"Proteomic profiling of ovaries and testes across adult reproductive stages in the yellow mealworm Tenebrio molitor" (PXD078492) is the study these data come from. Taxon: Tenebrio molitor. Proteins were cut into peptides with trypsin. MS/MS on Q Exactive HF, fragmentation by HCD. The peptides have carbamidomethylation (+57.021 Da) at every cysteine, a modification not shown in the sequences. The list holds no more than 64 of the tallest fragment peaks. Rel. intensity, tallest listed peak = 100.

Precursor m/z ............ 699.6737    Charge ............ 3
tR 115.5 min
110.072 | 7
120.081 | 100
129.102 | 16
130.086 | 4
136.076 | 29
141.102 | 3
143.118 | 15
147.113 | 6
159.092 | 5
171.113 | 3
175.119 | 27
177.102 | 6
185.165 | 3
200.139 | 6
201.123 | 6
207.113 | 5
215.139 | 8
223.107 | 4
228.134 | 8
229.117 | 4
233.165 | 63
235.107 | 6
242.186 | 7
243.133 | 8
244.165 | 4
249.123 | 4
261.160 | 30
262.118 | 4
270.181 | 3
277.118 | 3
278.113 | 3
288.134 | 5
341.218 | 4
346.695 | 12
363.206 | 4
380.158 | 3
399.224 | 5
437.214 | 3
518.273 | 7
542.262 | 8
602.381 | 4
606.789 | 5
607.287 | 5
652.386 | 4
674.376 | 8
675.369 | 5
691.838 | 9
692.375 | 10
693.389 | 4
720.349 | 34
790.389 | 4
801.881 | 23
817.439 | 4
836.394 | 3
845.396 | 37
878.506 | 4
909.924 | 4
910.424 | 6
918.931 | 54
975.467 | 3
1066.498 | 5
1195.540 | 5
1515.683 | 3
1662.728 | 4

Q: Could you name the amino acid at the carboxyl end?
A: Arginine, i.e. R.

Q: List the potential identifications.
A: FLFSYGGIEFEDVRFDR
Posterior probability: 99%
Close rivals: none

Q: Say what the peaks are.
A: 120.081 -> imm. F, 136.076 -> imm. Y, 143.118 -> internal GI-CO, 171.113 -> internal GI, 175.119 -> y1, 207.113 -> internal FS-CO, 215.139 -> internal IE-CO, 228.134 -> internal GGI, 233.165 -> a2, 235.107 -> internal FS, 243.133 -> internal IE, 249.123 -> internal EF-CO, 261.160 -> b2, 277.118 -> internal EF, 278.113 -> internal YGG, 346.695 -> y5(2+), 437.214 -> y3, 518.273 -> internal DVRF, 542.262 -> y8(2+), 606.789 -> y9(2+), 607.287 -> y9(2+) isotope, 674.376 -> y5-H2O, 691.838 -> y11(2+), 720.349 -> y12(2+), 790.389 -> y6-NH3, 801.881 -> y13(2+), 836.394 -> y14-H2O(2+), 845.396 -> y14(2+), 909.924 -> y15-H2O(2+), 910.424 -> y15-NH3(2+), 918.931 -> y15(2+), 975.467 -> y16(2+), 1066.498 -> y8-NH3, 1195.540 -> y9-NH3

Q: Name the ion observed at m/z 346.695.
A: The identity of the m/z 346.695 peak is y5(2+): the last 5 residues (VRFDR), charge 2+.

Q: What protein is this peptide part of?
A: glutathione transferase (GSTs2, A0A077D0C3), residues 21 to 37.

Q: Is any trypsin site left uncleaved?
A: 1 skipped, after R14.